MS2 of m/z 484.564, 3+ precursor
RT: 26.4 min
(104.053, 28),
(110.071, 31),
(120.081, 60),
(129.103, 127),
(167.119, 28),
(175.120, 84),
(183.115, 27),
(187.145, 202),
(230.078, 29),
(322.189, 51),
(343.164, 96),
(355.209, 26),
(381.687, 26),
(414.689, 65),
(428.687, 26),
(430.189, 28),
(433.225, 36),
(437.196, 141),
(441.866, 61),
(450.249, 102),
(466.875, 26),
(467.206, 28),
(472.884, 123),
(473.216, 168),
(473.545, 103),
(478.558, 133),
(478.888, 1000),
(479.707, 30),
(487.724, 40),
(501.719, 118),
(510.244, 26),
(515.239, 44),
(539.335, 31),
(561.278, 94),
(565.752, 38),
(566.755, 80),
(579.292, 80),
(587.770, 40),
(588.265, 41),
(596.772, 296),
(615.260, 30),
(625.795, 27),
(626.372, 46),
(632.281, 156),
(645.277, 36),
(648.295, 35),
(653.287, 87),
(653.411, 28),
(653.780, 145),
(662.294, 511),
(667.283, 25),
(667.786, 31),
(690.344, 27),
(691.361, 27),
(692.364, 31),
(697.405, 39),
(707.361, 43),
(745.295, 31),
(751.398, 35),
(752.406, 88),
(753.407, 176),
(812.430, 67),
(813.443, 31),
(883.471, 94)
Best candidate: KMYGILEEQFR + a calcium ion in place of two protons (+37.947 Da) (site open)
Assignment confidence: probable, 90%
Ions assigned:
(104.053, 28) "imm. M",
(110.071, 31) "none",
(120.081, 60) "imm. F",
(129.103, 127) "none",
(167.119, 28) "none",
(175.120, 84) "y1",
(183.115, 27) "none",
(187.145, 202) "none",
(230.078, 29) "none",
(322.189, 51) "y2",
(343.164, 96) "none",
(355.209, 26) "none",
(381.687, 26) "none",
(414.689, 65) "none",
(428.687, 26) "b7-NH3^2",
(430.189, 28) "y6^2",
(433.225, 36) "y3-NH3",
(437.196, 141) "b7^2",
(441.866, 61) "y10^3",
(450.249, 102) "y3",
(466.875, 26) "none",
(467.206, 28) "none",
(472.884, 123) "none",
(473.216, 168) "none",
(473.545, 103) "none",
(478.558, 133) "parent-H2O^3",
(478.888, 1000) "parent-NH3^3",
(479.707, 30) "none",
(487.724, 40) "none",
(501.719, 118) "b8^2",
(510.244, 26) "none",
(515.239, 44) "y8^2",
(539.335, 31) "none",
(561.278, 94) "y4-H2O",
(565.752, 38) "b9^2",
(566.755, 80) "none",
(579.292, 80) "y4",
(587.770, 40) "y9-H2O^2",
(588.265, 41) "y9-NH3^2",
(596.772, 296) "y9^2",
(615.260, 30) "none",
(625.795, 27) "none",
(626.372, 46) "none",
(632.281, 156) "none",
(645.277, 36) "none",
(648.295, 35) "none",
(653.287, 87) "y10-H2O^2",
(653.411, 28) "none",
(653.780, 145) "y10-NH3^2",
(662.294, 511) "y10^2",
(667.283, 25) "none",
(667.786, 31) "none",
(690.344, 27) "none",
(691.361, 27) "none",
(692.364, 31) "none",
(697.405, 39) "none",
(707.361, 43) "none",
(745.295, 31) "none",
(751.398, 35) "none",
(752.406, 88) "none",
(753.407, 176) "none",
(812.430, 67) "none",
(813.443, 31) "none",
(883.471, 94) "none"

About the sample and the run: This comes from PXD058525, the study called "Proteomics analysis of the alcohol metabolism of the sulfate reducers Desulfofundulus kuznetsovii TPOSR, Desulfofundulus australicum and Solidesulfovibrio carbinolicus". Recorded for this sample: material: cells; genotype: wild type; treatment: electron donor: ethanol; dose: 20 mM; medium: sulfate basal medium with cobalt and vitamin B12; time: mid-exponential phase. The sample was digested using trypsin. The instrument was Orbitrap Exploris 480, and the fragmentation method was HCD.